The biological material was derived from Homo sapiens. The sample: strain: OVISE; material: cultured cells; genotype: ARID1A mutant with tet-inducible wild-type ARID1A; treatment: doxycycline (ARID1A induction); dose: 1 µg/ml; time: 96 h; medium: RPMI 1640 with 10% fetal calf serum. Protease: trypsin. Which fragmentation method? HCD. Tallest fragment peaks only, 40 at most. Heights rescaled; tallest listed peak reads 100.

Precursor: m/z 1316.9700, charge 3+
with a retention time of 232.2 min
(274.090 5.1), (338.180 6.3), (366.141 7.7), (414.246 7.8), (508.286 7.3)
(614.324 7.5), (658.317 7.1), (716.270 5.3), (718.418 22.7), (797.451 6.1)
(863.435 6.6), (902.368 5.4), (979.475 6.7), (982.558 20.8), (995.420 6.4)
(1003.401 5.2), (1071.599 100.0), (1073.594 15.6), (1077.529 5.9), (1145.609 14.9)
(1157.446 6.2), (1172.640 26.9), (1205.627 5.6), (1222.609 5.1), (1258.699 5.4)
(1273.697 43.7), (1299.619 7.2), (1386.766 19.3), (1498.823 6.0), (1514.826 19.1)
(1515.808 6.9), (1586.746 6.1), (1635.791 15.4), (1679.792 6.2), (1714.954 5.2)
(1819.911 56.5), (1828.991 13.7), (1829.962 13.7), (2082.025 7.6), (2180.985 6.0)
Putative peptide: DAVEEGDWTATVVDQQDC[+57.0215]TLSLQLTTPANAPIGLYR selected as M+1, probability 0.80; DAVEEGDWTATVVDQ[+0.9840]QDC[+57.0215]TLSLQLTTPANAPIGLYR, probability 0.05; DAVEEGDWTATVVDQQ[+0.9840]DC[+57.0215]TLSLQLTTPANAPIGLYR, probability 0.05
Protein's organism: Homo sapiens
Ions assigned (top candidate): 338.18 [y2 +YR], 508.29 [y4 +GL], 718.42 [y6 +PI], 1071.60 [y10], 1172.64 [y11 +T], 1273.70 [y12 +T], 1386.77 [y13 +L], 1514.83 [y14 +Q], 1714.95 [y16 +SL], 716.27 [b7], 902.37 [b8 +W], 1003.40 [b9 +T]